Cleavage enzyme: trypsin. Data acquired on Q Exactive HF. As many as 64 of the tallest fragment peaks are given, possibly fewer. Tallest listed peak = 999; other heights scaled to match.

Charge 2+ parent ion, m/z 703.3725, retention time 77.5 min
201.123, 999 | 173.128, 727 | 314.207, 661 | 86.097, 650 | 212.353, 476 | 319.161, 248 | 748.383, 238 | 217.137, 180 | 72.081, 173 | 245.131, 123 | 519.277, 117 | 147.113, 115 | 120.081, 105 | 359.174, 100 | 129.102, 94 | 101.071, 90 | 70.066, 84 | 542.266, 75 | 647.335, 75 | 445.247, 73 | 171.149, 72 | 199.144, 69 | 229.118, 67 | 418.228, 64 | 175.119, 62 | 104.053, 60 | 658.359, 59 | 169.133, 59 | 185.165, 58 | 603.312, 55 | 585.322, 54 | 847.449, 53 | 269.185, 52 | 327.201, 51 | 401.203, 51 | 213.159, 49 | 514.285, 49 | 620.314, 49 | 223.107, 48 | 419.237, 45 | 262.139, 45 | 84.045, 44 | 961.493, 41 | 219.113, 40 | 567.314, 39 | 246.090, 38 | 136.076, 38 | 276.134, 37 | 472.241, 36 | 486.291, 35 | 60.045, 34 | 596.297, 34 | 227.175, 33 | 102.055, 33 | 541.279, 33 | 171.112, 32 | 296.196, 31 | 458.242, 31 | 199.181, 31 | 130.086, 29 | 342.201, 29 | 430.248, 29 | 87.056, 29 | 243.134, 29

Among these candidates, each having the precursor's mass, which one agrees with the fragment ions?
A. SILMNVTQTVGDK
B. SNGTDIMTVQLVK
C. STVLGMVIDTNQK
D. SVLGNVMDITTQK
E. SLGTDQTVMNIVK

A
b and y ion matches: 14 for A, 1 for B, 1 for C, 1 for D and 3 for E.

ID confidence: 0.99
Matched peaks: 60.045 [a1] | 72.081 [imm(V)] | 84.045 [imm(Q-17)] | 86.097 [imm(L/I)] | 87.056 [imm(N)] | 101.071 [imm(Q)] | 104.053 [imm(M)] | 129.102 [y1-18] | 130.086 [y1-17] | 147.113 [y1] | 173.128 [a2] | 199.181 [int(IL-28)] | 201.123 [b2] | 217.137 [int(LM-28)] | 227.175 [int(IL)] | 245.131 [int(LM)] | 246.090 [int(MN)] | 262.139 [y2] | 296.196 [b3-18] | 314.207 [b3] | 319.161 [y3] | 359.174 [int(LMN)] | 401.203 [y4-17] | 418.228 [y4] | 445.247 [b4] | 458.242 [int(LMNV)] | 472.241 [y9-18^2] | 519.277 [y5] | 541.279 [b5-18] | 542.266 [b5-17] | 603.312 [y11^2] | 647.335 [y6] | 658.359 [b6] | 748.383 [y7] | 847.449 [y8] | 961.493 [y9]